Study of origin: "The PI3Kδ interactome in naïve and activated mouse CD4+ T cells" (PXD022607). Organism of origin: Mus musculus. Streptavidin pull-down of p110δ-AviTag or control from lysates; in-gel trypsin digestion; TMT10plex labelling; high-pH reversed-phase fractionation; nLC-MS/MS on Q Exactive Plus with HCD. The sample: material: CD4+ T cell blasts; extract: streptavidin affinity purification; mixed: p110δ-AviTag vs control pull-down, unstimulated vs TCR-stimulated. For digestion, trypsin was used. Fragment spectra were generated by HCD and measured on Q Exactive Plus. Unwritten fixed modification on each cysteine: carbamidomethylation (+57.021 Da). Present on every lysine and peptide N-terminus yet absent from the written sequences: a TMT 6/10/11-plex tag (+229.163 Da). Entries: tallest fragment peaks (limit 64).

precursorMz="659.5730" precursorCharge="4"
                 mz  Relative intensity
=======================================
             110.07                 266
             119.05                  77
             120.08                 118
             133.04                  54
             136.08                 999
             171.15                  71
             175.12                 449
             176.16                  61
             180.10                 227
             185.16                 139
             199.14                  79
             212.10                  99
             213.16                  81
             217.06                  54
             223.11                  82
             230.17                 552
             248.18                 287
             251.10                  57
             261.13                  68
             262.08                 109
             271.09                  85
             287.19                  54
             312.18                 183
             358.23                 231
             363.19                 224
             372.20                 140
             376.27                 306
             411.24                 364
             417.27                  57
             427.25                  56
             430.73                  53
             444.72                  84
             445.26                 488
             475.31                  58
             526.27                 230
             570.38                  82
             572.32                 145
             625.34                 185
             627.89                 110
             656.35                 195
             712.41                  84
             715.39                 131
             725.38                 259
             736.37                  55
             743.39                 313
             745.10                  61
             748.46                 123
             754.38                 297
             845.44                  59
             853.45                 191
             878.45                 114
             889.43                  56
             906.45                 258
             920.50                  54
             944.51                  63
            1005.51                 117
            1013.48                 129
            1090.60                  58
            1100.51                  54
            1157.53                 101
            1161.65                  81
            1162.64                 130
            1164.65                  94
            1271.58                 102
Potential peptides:
1. QSPNSYVVIM[+15.9949]NGSCVEVDVHR - 0.99
Modified residues: oxidation on M10 | Chemical formula: C108[13C]4H180N31[15N]O37S2 | Monoisotopic mass: 2634.2733 Da | Mass error: -3.9 ppm | Share of listed intensity explained: 71% | Cleavages seen: 17 of 20 | Taxon: Mus musculus | Precursor neutral mass: 2634.263 Da
Ions assigned:
m/z 136.08: immonium Y
m/z 230.17: tag ion
m/z 445.26: b2
m/z 175.12: y1
m/z 411.24: y3
m/z 743.39: b5
m/z 754.38: y6
m/z 110.07: immonium H
m/z 725.38: b5-H2O
m/z 906.45: b6
m/z 358.23: b1
m/z 526.27: y4
m/z 656.35: b4
m/z 853.45: y7
m/z 625.34: y5
m/z 312.18: y2
m/z 185.16: VI-CO internal
m/z 715.39: a5
m/z 1013.48: y8
m/z 1005.51: b7
m/z 878.45: a6
m/z 262.08: M[+15.9949]N internal
m/z 1271.58: y11
m/z 1157.53: y10
m/z 212.10: PN internal
m/z 223.11: SY-CO internal
m/z 213.16: VI internal
m/z 199.14: VV internal
m/z 171.15: VV-CO internal
m/z 261.13: IM[+15.9949] internal
m/z 251.10: SY internal
m/z 417.27: a2
m/z 427.25: b2-H2O
m/z 889.43: b6-NH3
m/z 736.37: y6-H2O
m/z 1100.51: y9
m/z 133.04: immonium C(cam)